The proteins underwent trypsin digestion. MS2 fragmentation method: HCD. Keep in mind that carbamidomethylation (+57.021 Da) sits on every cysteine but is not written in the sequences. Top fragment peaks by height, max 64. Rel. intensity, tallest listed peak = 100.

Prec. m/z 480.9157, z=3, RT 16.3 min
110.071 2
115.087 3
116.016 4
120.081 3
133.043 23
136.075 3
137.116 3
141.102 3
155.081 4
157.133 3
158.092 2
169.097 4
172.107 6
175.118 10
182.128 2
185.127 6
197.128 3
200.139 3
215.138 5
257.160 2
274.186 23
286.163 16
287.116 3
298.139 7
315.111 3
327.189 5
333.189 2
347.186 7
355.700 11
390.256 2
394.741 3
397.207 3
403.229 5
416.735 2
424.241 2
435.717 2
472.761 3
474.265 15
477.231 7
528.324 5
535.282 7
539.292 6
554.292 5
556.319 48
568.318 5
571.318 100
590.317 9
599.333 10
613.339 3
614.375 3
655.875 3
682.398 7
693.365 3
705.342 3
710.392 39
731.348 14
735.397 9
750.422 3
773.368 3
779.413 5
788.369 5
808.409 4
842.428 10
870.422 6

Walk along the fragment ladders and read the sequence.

The precursor's neutral mass is 1439.725 Da, given m/z 480.9157 and charge 3+.

y ladder (C-terminus first), start = water + proton (19.018):
y1 175.118: +156.100 = R
y2 274.186: +99.068 = V
y3 403.229: +129.043 = E
y4 474.265: +71.036 = A
y5 571.318: +97.053 = P
y6 731.348: +160.030 = C(+57.02)
y7 788.369: +57.021 = G
Last y -> MH+ (whole peptide): 652.36 = residues left unassigned

In the b series, reading runs from the N-terminus and begins at a proton (1.007):
b2 185.127: +184.120 = a gap (could be A + L/I, in either order)
b ion 556.319: +371.192 = residues left unassigned
b ion 710.392: +154.073 = a gap (could be G + P, in either order)
b ion 870.422: +160.030 = C(+57.02)

Between the cleavages of b 556.319 and y 788.369, by the precursor mass: 97.05 = P

What the steps support is <gap 184.120><gap 371.192>PGCPAEVR; they leave the rest open.

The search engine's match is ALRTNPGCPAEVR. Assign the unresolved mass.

- AL: calculated 184.121, observed 184.120
- RTN: calculated 371.192, observed 371.192
The whole peptide comes to 1439.730 Da, against 1439.725 measured.

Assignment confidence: 99%
Fragment ions: immonium C(cam) = 133.043, internal PA-CO = 141.102, internal PG = 155.081, a2+ = 157.133, y1-NH3+ = 158.092, internal PA = 169.097, y1+ = 175.118, b2+ = 185.127, y2-NH3+ = 257.160, y2+ = 274.186, y5++ = 286.163, internal PAE = 298.139, internal PGC = 315.111, b6++ = 327.189, b7-NH3++ = 347.186, b7++ = 355.700, internal PAEV = 397.207, y3+ = 403.229, b8++ = 435.717, y4+ = 474.265, a5+ = 528.324, b5-NH3+ = 539.292, y5-NH3+ = 554.292, b5+ = 556.319, y5+ = 571.318, a7+ = 682.398, b7-NH3+ = 693.365, b7+ = 710.392, y6+ = 731.348, y7+ = 788.369, a8+ = 842.428, b8+ = 870.422